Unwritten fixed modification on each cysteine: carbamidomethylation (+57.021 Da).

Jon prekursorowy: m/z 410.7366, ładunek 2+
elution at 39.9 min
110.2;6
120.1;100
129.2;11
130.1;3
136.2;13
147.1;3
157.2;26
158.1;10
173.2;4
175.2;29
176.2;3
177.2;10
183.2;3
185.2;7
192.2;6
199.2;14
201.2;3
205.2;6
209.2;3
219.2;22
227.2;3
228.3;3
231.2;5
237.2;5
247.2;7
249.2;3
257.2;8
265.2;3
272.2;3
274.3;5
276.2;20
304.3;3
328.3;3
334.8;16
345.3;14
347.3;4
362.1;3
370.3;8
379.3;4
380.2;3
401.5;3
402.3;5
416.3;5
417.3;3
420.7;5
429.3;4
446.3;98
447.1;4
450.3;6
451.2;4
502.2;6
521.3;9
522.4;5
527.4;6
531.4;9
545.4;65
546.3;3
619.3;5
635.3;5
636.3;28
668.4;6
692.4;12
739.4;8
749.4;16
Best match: AGFVTAVR
Confidence in the match: 99%
Elemental formula: C37H61N11O10
Calculated mass: 819.4603 Da
Mass error: -2.0 ppm
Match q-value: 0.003
Residues whose order the peaks leave open: none
Labelled peaks: 175.2 -> y1; 274.3 -> y2; 345.3 -> y3; 446.3 -> y4; 545.4 -> y5; 692.4 -> y6; 749.4 -> y7; 129.2 -> b2; 276.2 -> b3; 157.2 -> y1-H2O; 257.2 -> y2-NH3; 328.3 -> y3-NH3; 429.3 -> y4-NH3; 527.4 -> y5-H2O; 120.1 -> immonium F; 447.1 -> y4 isotope; 546.3 -> y5 isotope

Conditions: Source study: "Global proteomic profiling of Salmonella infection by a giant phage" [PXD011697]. The sample: organism: Salmonella enterica serovar Typhimurium; material: cells; medium: M9CA medium with glucose. The protein sample was treated with trypsin for digestion. Acquisition was done on Orbitrap Fusion Lumos. Low-resolution MS/MS; allow 0.5 m/z on fragment masses.